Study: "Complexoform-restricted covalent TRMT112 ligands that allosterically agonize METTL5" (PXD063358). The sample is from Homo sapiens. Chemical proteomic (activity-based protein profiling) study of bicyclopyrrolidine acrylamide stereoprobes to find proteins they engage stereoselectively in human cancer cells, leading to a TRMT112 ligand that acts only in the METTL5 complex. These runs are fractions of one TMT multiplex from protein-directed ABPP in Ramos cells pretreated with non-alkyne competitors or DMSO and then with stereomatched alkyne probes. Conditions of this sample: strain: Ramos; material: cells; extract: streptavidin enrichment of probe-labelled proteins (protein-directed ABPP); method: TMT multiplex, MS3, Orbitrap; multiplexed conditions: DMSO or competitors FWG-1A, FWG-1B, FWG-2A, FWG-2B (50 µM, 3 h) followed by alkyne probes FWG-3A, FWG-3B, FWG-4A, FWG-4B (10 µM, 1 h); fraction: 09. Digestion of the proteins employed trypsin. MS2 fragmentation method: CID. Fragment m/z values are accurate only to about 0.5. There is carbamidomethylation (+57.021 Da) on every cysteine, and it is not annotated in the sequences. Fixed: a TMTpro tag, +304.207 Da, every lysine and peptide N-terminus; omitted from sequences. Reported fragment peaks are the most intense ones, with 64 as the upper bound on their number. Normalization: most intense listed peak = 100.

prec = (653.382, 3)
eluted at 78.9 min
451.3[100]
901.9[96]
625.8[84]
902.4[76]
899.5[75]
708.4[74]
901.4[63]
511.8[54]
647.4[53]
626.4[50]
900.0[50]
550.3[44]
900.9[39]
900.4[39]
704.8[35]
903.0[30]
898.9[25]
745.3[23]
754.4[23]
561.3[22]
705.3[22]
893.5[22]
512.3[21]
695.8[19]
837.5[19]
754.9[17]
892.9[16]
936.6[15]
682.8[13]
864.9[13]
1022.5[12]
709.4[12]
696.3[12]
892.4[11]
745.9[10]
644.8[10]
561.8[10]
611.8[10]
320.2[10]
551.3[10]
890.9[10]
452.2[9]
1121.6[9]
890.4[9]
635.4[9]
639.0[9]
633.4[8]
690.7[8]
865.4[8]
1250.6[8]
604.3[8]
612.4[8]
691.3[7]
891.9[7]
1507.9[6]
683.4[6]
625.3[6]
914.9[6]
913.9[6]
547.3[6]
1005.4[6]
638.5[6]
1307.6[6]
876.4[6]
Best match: RWFVEVEGTVK
Estimated confidence: 0.99
Modified residues: only the fixed ones | Formula: C79[13C]14H146N18[15N]4O23 | Matched intensity: 45% | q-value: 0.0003 | Source protein: Acetyl-CoA carboxylase 1 (ACACA, Q13085) | Species: Homo sapiens | Precursor neutral mass: 1957.124 Da
Peak assignments: 451.3 = y1, 452.2 = y1 isotope, 511.8 = b5++, 550.3 = y2, 551.3 = y2 isotope, 561.3 = b6++, 625.8 = b7++, 633.4 = y3-H2O, 647.4 = b2, 691.3 = y4-NH3, 695.8 = b9-H2O++, 704.8 = b9++, 708.4 = y4, 709.4 = y4 isotope, 745.3 = b10-H2O++, 754.4 = b10++, 837.5 = y5, 876.4 = b4-NH3, 893.5 = b4, 936.6 = y6, 1005.4 = b5-NH3, 1022.5 = b5, 1121.6 = b6, 1250.6 = b7, 1307.6 = b8, 1507.9 = b10